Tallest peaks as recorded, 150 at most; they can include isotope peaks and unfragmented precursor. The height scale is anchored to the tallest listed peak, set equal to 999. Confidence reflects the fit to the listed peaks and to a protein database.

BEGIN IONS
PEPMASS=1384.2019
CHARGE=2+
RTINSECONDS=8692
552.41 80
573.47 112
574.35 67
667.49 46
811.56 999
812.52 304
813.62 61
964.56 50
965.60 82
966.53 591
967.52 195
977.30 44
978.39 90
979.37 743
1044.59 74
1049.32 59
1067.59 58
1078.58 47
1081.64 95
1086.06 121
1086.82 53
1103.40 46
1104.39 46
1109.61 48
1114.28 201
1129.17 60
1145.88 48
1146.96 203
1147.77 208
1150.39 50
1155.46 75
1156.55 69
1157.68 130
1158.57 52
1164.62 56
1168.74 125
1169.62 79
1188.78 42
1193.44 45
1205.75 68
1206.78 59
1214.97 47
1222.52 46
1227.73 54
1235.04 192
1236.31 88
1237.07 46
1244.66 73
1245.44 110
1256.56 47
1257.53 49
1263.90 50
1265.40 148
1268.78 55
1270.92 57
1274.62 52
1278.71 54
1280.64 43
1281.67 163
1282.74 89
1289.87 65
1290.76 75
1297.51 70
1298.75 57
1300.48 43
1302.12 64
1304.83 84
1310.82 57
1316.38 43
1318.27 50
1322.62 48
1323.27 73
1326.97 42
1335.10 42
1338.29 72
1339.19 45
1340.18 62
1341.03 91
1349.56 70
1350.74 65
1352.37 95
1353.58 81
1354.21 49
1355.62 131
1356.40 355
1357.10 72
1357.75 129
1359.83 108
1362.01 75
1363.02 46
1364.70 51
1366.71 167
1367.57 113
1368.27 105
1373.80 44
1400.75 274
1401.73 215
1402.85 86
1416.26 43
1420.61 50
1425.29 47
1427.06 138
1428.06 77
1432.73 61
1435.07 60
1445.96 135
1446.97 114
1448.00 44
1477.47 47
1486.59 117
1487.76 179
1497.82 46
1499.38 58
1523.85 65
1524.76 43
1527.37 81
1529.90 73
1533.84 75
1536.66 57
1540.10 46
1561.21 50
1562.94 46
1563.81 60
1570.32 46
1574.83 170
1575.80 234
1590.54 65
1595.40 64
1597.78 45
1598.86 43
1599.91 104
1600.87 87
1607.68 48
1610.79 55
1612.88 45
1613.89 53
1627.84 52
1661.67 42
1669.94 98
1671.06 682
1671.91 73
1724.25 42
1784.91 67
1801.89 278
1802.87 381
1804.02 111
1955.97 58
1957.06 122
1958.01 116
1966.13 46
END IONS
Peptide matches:
1) (tmtpro)-GYFNEELSEILSDPSDDTK(tmtpro) (probable, 90%)
PTMs: a TMTpro tag on the N-terminus and a TMTpro tag on K19
Molecular formula: C109[13C]14H189N23[15N]4O44
Precursor error: +5.8 ppm
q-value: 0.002
Protein match: Desmoplakin (DSP, P15924)
Position in protein: 2395-2413
Observed mass: 2766.389 Da
Assignments: y6 966.53, b13 iso1 1802.87, b13 1801.89, y6 iso1 967.52, y9 1281.67, b9-H2O 1355.62, b7 1157.68, y8 1168.74, b10 1486.59, b11 1599.91, b12-NH3 1669.94, y7 1081.64, y9 iso1 1282.74, b11 iso1 1600.87, y2 552.41, y8 iso1 1169.62, b6 1044.59, b8 1244.66, b13-NH3 1784.91, y11 1523.85, y12 1610.79, b8-NH3 1227.73, b7 iso1 1158.57, y3 667.49, b9 1373.80, y11 iso1 1524.76

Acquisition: Sample organism: Homo sapiens. Digest: trypsin. The measurements used Orbitrap Fusion as the mass spectrometer and CID for fragmentation. Fragment tolerance: 0.5 m/z.